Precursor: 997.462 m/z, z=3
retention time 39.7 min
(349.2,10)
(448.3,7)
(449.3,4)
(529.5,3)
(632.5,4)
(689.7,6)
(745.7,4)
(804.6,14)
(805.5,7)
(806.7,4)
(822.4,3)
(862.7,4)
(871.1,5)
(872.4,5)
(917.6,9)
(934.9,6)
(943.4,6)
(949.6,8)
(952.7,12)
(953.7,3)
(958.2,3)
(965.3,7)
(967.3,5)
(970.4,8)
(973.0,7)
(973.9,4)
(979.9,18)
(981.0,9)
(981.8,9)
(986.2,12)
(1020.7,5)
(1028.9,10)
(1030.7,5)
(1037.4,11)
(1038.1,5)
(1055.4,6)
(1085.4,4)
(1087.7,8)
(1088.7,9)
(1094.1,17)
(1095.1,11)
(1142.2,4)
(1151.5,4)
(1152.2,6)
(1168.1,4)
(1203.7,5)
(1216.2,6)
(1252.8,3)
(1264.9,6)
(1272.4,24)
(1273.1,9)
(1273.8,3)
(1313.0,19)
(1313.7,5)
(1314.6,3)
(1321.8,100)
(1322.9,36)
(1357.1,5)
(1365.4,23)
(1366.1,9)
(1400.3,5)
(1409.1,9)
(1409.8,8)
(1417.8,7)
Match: DTDRDNFM[+15.9949]SAEEALEYGLIDQIVSSR, probability 90%
Chemical formula: C125H196N34O49S | Calculated monoisotopic mass: 2989.3611 Da | Matched intensity: 46% | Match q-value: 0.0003 | Protein: ATP-dependent Clp protease proteolytic subunit (clpP, A0AAC9QTI1) | Taxon: Eubacterium limosum | Neutral mass: 2989.364 Da | Order taken from the database: D1-E15, D20-I22
Ion assignments:
1321.8  b(23)^2
1272.4  b(22)^2
1365.4  b(24)^2
1094.1  b(19)^2
804.6  y(7)
952.7  b(16)^2
1037.4  b(18)^2
349.2  y(3)
1028.9  b(18)-H2O^2 or b(18)-NH3^2
917.6  y(8)
981.8  y(18)-H2O^2
1409.1  b(25)^2
1087.7  y(10)
805.5  y(7) iso1
448.3  y(4)
1030.7  y(9)
871.1  b(15)^2

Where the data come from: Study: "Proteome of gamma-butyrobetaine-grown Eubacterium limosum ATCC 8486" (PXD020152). The sample is from Eubacterium limosum. Cleavage enzyme: trypsin. Instrument: Orbitrap Fusion. Low-resolution MS/MS; allow 0.5 m/z on fragment masses.